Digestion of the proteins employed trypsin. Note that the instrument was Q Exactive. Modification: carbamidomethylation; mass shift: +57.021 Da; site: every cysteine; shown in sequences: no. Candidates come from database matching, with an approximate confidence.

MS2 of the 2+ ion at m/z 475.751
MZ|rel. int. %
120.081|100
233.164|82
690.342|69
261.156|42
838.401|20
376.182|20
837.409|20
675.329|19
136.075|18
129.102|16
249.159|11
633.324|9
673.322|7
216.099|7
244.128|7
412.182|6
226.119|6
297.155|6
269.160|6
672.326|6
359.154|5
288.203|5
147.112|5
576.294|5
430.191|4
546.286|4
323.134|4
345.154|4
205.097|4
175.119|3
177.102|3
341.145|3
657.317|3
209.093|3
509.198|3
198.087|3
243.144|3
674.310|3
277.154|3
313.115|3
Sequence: LFGGTVDNK 99%
Modifications: none; Molecular formula: C42H67N11O14; Bond coverage: 7 of 8; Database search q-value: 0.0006
Matched peaks:
147.112,y1+
376.182,y3+
576.294,y5+
633.324,y6+
837.409,y8+
261.156,b2+
690.342,b7+
129.102,y1-H2O+
243.144,y2-H2O+
244.128,y2-NH3+
359.154,y3-NH3+
673.322,y7-NH3+
672.326,b7-H2O+
233.164,a2+
177.102,int. FG-CO
198.087,int. GGT-H2O
205.097,int. FG
216.099,int. GGT
430.191,int. TVDN
120.081,imm. F